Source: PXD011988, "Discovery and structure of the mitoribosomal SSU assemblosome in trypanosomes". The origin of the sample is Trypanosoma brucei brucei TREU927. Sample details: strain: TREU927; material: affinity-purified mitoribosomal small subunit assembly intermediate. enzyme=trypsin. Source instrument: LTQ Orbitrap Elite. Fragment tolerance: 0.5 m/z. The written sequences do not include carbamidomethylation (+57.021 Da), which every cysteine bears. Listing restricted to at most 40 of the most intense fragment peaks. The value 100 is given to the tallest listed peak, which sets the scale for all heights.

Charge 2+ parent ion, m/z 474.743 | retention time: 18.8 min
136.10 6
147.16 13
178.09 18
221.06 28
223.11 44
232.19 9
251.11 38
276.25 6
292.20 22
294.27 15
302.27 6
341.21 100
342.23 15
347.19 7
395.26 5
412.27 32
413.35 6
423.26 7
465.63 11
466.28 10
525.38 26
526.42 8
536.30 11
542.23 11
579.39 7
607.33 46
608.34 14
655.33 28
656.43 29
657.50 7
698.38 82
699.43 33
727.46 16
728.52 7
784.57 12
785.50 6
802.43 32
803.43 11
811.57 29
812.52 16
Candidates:
1) HICMLFK (prob. 0.99)
Modifications: only the fixed ones | Monoisotopic mass: 947.4721 Da | Bond coverage: 5 of 6 | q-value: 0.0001 | Source protein: Uncharacterized protein (Tb11.01.6620, Q381T7) | Protein's organism: Trypanosoma brucei | Neutral mass: 947.471 Da
Annotated peaks:
136.10 6 ?
147.16 13 y1
178.09 18 ?
221.06 28 ?
223.11 44 a2
232.19 9 ?
251.11 38 b2
276.25 6 y2-H2O
292.20 22 ?
294.27 15 y2
302.27 6 ?
341.21 100 ?
342.23 15 ?
347.19 7 ?
395.26 5 ?
412.27 32 ?
413.35 6 ?
423.26 7 ?
465.63 11 p-H2O(2+)
466.28 10 ?
525.38 26 ?
526.42 8 ?
536.30 11 ?
542.23 11 b4
579.39 7 ?
607.33 46 ?
608.34 14 ?
655.33 28 b5
656.43 29 ?
657.50 7 ?
698.38 82 y5
699.43 33 y5 iso1
727.46 16 ?
728.52 7 ?
784.57 12 ?
785.50 6 ?
802.43 32 b6
803.43 11 b6 iso1
811.57 29 y6
812.52 16 y6 iso1